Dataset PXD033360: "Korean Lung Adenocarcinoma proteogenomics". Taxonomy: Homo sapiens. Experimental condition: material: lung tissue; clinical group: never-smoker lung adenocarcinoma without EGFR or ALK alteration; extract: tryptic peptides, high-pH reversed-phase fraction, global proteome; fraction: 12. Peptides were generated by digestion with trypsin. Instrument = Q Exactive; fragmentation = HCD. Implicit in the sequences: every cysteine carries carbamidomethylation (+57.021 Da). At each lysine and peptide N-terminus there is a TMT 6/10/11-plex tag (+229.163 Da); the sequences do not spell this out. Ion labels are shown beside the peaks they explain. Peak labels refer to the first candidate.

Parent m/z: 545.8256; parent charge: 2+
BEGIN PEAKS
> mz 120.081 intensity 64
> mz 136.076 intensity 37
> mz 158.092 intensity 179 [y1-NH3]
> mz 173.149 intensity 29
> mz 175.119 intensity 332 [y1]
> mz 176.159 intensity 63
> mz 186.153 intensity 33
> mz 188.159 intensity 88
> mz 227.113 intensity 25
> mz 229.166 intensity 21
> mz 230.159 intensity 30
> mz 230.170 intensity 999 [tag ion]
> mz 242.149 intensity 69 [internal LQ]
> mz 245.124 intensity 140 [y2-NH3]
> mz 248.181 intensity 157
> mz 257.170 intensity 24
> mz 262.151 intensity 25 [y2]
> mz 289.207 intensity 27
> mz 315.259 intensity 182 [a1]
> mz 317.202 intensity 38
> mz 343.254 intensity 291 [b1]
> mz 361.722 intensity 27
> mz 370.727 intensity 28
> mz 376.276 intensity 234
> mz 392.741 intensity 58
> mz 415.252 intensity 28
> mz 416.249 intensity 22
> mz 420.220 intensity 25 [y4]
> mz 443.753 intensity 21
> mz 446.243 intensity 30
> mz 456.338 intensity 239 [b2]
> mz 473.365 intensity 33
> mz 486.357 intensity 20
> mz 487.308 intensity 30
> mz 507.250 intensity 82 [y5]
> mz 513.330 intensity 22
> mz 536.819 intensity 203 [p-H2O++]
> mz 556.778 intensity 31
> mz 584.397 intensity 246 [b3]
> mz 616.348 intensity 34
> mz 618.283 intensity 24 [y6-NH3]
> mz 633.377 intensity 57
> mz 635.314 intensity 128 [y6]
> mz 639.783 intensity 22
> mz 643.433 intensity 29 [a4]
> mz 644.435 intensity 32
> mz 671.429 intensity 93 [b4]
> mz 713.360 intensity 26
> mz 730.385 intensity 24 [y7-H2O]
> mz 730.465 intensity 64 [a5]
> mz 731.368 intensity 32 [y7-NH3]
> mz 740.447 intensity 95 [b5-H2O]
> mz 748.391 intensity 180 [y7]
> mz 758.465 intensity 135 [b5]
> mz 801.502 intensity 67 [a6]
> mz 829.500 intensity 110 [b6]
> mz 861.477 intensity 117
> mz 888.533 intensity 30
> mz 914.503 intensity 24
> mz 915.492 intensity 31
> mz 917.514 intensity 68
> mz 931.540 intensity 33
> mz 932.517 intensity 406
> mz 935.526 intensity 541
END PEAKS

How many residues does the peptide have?
The peptide has 8 residues.

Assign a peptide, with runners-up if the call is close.
LLQSSASR [99%]

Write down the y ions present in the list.
y1, y2, y4, y5, y6 and y7.